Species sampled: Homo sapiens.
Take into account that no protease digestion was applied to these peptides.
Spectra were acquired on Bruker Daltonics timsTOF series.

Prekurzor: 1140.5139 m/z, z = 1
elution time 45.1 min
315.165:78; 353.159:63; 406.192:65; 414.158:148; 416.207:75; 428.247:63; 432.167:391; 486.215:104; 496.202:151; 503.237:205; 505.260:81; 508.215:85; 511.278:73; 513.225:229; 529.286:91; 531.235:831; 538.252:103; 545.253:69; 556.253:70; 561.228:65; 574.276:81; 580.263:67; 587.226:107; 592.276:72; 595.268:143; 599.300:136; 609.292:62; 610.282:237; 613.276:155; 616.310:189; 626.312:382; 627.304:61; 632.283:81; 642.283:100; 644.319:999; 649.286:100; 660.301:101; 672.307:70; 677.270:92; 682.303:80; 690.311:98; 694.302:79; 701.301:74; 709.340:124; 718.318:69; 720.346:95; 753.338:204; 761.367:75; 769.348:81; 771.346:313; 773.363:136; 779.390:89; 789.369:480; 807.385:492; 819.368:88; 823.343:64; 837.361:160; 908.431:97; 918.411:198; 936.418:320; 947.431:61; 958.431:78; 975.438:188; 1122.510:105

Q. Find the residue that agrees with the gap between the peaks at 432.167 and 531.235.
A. The residue mass of valine (V) is 99.068, which matches the gap of 99.068.

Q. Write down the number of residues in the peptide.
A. Number of residues: 9.

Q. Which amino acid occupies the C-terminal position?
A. It is tryptophan (W).

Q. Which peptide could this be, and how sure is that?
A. DTSQVLYEW [0.99]

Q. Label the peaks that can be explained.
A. internal SQV 315.17 | internal LYE 406.19 | b4-H2O 414.16 | internal TSQV 416.21 | internal SQVL 428.25 | b4 432.17 | a5 503.24 | internal VLYE 505.26 | b5-H2O 513.23 | b5 531.24 | y4-H2O 592.28 | y4 610.28 | b6-H2O 626.31 | b6 644.32 | y5 709.34 | a7 779.39 | b7-H2O 789.37 | b7 807.39 | a8 908.43 | b8-H2O 918.41 | b8 936.42 | parent-H2O 1122.51